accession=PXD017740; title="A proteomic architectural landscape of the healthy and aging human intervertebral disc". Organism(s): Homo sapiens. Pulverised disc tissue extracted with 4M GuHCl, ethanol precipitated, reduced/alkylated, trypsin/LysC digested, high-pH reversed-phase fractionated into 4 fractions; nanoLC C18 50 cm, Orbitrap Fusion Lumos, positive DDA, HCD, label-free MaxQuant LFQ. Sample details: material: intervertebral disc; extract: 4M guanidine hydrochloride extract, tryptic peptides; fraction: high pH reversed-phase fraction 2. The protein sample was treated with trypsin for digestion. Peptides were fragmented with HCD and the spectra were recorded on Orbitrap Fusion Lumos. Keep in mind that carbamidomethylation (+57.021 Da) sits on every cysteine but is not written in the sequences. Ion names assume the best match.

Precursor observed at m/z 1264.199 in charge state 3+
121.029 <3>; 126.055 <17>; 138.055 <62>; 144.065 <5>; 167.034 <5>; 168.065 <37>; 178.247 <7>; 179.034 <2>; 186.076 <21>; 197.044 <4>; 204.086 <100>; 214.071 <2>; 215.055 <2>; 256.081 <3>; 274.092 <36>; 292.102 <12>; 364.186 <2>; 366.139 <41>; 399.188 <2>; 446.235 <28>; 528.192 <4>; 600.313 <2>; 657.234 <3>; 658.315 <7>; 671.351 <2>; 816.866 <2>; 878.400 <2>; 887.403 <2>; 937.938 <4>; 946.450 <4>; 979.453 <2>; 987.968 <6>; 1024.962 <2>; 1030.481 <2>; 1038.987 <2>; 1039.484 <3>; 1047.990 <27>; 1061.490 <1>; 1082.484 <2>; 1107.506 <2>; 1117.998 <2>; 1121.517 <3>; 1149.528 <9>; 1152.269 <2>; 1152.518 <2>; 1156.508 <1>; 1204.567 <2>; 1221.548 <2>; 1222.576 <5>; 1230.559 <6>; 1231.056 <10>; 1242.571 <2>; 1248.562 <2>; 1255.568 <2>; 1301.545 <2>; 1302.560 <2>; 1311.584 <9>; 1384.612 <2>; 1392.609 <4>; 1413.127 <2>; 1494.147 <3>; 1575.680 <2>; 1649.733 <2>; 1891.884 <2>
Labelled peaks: {"y4": 446.24, "y6 +PD": 658.32, "y8 +GY": 878.40, "y9 +T": 979.45, "y10 +Q": 1107.51, "y11 +N": 1221.55, "b3 +TVY": 364.19, "b5 +VH": 600.31, "b6 +A": 671.35, "HexNAc fragment oxonium": 138.06, "HexNAc fragment oxonium": 144.07, "HexNAc-2H2O oxonium": 168.07, "HexNAc-H2O oxonium": 186.08, "HexNAc oxonium": 204.09, "HexHexNAc oxonium": 366.14, "Hex2HexNAc oxonium": 528.19, "Y0 2+": 946.45, "Y1 2+": 1047.99, "Y2 2+": 1149.53, "Y3 2+": 1230.56, "Y4 2+": 1311.58, "Y5 2+": 1392.61, "Y0": 1891.88, "Y3 2+ M+1": 1231.06}
Ranked matches:
1. TVYVHANQTGYPDPSSR with an N-glycan of about 1899 Da, composition not settled: high
Neutral mass: 3789.575 Da